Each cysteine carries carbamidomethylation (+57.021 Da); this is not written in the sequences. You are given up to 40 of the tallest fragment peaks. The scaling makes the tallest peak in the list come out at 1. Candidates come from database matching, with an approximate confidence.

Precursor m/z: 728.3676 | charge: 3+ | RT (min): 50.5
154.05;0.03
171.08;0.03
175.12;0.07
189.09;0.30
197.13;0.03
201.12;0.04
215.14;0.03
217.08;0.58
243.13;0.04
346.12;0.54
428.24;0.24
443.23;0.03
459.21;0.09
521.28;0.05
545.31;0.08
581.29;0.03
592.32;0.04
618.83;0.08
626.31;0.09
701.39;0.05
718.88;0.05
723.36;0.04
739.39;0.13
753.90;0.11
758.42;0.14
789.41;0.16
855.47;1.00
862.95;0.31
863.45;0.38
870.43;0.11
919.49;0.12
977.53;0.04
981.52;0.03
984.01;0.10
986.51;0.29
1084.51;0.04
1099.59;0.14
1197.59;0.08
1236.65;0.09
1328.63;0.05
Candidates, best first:
#1 SEEIFAAAQHLMPGGVSSPVR, near certain
Source protein: Glutamate-1-semialdehyde 2,1-aminomutase (hemL, Q55665)
Location: 12-32
Protein's organism: Synechocystis sp.
Stretches of unproven order: S1-E2, A7-Q9, G15-V16, S17-V20
Ion assignments:
ion	m/z
y1+	175.12
a2+	189.09
int PV	197.13
int EI-CO	215.14
b2+	217.08
int EI	243.13
b3+	346.12
y9++	428.24
b4+	459.21
y5+	545.31
y12++	618.83
y7+	701.39
y15++	753.90
y8+	758.42
y16++	789.41
y9+	855.47
y17++	862.95
y17++ isotope	863.45
y18++	919.49
y19++	984.01
y10+	986.51
b10+	1084.51
y11+	1099.59
b11+	1197.59
y12+	1236.65
b12+	1328.63

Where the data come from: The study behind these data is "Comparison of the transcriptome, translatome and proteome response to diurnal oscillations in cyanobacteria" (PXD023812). Source species: Synechocystis sp. PCC 6803 substr. GT-I. Sample conditions: strain: PCC 6803 substrain GT-I; material: cells; medium: BG-11; setting: turbidostat photobioreactor, artificial day-night light regime, 7% CO2. Digestion: trypsin. How were the spectra acquired? On Q Exactive HF, using HCD.